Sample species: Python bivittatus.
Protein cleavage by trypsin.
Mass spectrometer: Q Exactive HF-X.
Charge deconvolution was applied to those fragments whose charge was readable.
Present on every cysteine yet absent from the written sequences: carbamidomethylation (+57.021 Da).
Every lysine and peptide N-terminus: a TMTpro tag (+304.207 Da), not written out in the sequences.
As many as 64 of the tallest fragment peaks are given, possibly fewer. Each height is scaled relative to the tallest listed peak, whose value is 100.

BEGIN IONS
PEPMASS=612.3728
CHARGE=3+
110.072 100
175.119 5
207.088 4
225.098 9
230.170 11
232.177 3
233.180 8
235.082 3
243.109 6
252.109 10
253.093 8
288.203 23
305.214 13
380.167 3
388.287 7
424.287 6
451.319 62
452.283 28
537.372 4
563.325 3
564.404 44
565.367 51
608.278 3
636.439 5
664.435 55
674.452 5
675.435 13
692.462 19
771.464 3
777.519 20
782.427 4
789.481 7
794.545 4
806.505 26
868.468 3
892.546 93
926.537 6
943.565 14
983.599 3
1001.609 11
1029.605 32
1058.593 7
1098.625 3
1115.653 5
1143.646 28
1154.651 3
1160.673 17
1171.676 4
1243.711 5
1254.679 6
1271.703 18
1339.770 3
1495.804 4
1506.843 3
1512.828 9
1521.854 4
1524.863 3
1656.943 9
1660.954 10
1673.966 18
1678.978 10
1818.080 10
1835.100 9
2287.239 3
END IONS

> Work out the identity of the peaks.
110.07 H immonium; 892.55 b5; 451.32 y1; 664.44 b3; 565.37 b2; 564.40 y2; 1029.61 b6; 1143.65 b7; 452.28 b1; 806.51 y4; 777.52 b4; 692.46 y3; 1271.70 b8; 943.57 y5; 675.44 y3-NH3; 305.21 whole tag; 1001.61 a6; 252.11 HN internal; 225.10 DH-CO internal; 1835.10 precursor; 253.09 DH internal; 1058.59 y6; 789.48 y4-NH3; 424.29 a1; 1254.68 b8-NH3; 243.11 NQ internal; 926.54 y5-NH3; 1115.65 a7; 636.44 a3; 1243.71 a8; 674.45 y3-H2O; 1171.68 y7; 537.37 a2; 380.17 HNQ internal; 563.33 b7-H2O(2+); 1154.65 y7-NH3

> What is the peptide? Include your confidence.
FLVLDHNQLK [almost certain, 99%]